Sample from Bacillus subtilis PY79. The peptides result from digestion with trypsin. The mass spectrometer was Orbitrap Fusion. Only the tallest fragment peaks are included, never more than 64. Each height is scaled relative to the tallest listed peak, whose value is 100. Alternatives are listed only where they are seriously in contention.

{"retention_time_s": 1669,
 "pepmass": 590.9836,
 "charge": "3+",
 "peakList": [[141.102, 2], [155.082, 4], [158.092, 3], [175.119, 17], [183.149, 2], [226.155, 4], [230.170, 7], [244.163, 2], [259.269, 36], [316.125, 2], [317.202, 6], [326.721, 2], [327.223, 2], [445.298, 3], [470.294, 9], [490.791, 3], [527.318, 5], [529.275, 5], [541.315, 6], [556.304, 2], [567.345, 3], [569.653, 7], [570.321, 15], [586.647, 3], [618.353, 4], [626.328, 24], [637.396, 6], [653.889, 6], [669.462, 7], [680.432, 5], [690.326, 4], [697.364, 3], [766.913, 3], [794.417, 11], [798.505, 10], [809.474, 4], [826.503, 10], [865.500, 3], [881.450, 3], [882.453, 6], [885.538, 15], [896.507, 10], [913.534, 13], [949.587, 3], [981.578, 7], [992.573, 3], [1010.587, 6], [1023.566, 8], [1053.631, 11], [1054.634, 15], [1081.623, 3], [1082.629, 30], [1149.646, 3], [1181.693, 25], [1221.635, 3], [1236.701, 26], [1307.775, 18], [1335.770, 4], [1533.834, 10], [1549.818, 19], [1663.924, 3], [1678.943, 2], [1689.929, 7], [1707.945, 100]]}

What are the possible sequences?
(+229.16)-TRPIESPAPGVM(+15.99)DR
Probability: 99%
Next best: none found

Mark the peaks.
175.119 [y1], 690.326 [y6], 244.163 [b2++], 826.503 [b5], 913.534 [b6], 1010.587 [b7], 1081.623 [b8], 541.315 [b8++], 618.353 [b10++], 158.092 [y1-NH3], 529.275 [y5-CH4SO], 626.328 [y6-CH4SO], 697.364 [y7-CH4SO], 794.417 [y8-CH4SO], 881.450 [y9-CH4SO], 470.294 [b2-NH3], 567.345 [b3-NH3], 680.432 [b4-NH3], 809.474 [b5-NH3], 896.507 [b6-NH3], 992.573 [b7-H2O], 798.505 [a5], 885.538 [a6], 1053.631 [a8], 569.653 [precursor-CH4SO+++], 230.170 [cleaved tag]

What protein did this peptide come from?
ATP synthase subunit alpha (atpA, P37808), residues 126 to 139.

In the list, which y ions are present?
y1 and y6.